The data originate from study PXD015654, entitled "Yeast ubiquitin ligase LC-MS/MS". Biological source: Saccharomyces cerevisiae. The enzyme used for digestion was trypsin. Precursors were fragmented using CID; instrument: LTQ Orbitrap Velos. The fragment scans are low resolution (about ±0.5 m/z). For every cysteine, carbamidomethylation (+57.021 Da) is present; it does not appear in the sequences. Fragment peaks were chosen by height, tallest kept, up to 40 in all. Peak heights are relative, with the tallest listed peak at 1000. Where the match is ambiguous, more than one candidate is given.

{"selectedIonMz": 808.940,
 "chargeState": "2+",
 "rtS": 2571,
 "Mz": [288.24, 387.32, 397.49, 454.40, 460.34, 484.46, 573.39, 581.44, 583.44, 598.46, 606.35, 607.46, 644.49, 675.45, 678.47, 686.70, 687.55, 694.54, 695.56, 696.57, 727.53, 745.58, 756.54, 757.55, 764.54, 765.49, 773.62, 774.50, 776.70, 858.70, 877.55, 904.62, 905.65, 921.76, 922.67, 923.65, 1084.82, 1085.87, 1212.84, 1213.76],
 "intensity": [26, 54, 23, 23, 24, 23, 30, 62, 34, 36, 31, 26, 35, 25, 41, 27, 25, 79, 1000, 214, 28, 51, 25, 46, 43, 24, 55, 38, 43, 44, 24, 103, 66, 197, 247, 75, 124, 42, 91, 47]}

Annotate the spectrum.
695.56 y6
922.67 b8
921.76 y8
1084.82 y9
904.62 b8-H2O
1212.84 y10
923.65 b8 isotope
581.44 y5-NH3
773.62 y13 2+
387.32 b4-H2O
1213.76 y10 isotope
1085.87 y9 isotope
678.47 b6-H2O
598.46 y5
288.24 b3-H2O
397.49 y3
484.46 y4

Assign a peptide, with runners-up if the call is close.
AM[Oxidation]SVQYLLPNSVIR[Label:13C(6)15N(4)]
Confidence: very high

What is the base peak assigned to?
m/z 695.56: y6, the last 6 residues (PNSVIR), charge 1+.

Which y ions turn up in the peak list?
y3, y4, y5, y6, y8, y9, y10 and y13.

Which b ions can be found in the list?
b8.